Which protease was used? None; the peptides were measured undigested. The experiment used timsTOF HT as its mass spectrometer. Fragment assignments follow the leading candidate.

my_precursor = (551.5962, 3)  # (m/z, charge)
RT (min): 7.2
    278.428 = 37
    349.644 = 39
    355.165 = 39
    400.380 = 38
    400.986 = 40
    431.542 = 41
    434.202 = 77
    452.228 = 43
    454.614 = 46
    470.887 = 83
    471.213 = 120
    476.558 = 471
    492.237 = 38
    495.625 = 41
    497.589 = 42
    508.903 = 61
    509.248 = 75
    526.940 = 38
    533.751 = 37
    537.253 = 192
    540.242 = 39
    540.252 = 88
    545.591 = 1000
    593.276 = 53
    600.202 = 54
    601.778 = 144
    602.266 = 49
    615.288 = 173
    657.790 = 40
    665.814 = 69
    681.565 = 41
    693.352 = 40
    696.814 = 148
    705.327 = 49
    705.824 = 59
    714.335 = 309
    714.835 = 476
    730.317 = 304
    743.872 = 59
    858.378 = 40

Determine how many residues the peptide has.
Its length is 14 residues.

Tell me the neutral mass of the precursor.
1651.767 Da, obtained as 3 × (m/z − 1.00728).

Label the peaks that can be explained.
355.165 = int. PQE, 434.202 = b(4)-17, 476.558 = y(12)^3, 537.253 = y(9)^2, 545.591 = prec-18^3, 601.778 = y(10)^2, 615.288 = y(5), 665.814 = y(11)^2, 705.327 = y(12)-18^2, 705.824 = y(12)-17^2, 714.335 = y(12)^2, 714.835 = y(12)^2 iso1, 730.317 = y(6), 858.378 = y(7)

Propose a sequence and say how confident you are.
QPPQEKSQDGGRYY (confident, 99%)